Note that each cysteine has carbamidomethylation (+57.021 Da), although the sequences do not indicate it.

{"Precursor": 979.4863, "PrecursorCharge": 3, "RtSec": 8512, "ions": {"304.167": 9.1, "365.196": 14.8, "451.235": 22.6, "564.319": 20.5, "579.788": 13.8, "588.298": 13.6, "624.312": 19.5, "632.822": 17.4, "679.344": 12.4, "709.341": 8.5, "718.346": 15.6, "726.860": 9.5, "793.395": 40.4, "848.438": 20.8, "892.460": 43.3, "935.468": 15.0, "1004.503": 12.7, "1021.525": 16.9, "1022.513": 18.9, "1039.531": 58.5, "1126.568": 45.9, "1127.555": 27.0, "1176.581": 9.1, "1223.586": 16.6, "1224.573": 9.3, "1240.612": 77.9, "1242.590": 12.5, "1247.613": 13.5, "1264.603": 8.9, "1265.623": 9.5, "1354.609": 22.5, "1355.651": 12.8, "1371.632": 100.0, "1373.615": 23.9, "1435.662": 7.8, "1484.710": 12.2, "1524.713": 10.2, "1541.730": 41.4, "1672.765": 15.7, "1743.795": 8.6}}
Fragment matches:
* 304.167 = y2 +ER
* 451.235 = y3 +F
* 564.319 = y4 +I
* 679.344 = y5 +D
* 793.395 = y6 +N
* 892.460 = y7 +V
* 1039.531 = y8 +F
* 1126.568 = y9 +S
* 1240.612 = y10 +N
* 1371.632 = y11 +M
* 1484.710 = y12 +I
* 1541.730 = y13 +G
* 1672.765 = y14 +M
* 1743.795 = y15 +A
* 365.196 = b3 +QVH
* 848.438 = b8
* 935.468 = b9 +S
* 1264.603 = b12 +SK[Carbamyl]A
* 632.822 = b12++
* 726.860 = b14++ +MG
* 1021.525 = y8-H2O
* 1022.513 = y8-NH3
* 1223.586 = y10-NH3
* 1354.609 = y11-NH3
* 1524.713 = y13-NH3
* 1004.503 = b10-H2O
* 1176.581 = b11-NH3
* 588.298 = b11-H2O++
* 1247.613 = b12-NH3
* 624.312 = b12-NH3++
* 1435.662 = b14-NH3
* 718.346 = b14-NH3++
Best match: QVHPDTGISSK[Carbamyl]AMGIMNSFVNDIFER, probability 0.90
Formula: C126H198N36O41S2
Calculated mass: 2935.3957 Da
Matched intensity: 87%
Measured neutral mass: 2935.437 Da
Stretches of unproven order: Q1-H3, P4-I8, S10-K11, E25-R26

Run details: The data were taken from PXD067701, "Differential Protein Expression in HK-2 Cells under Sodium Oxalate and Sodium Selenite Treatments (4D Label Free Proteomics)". Origin (species): Homo sapiens. Conditions of this sample: strain: HK-2; material: cells. Digestion enzyme: trypsin. Data were collected with HCD fragmentation on Q Exactive.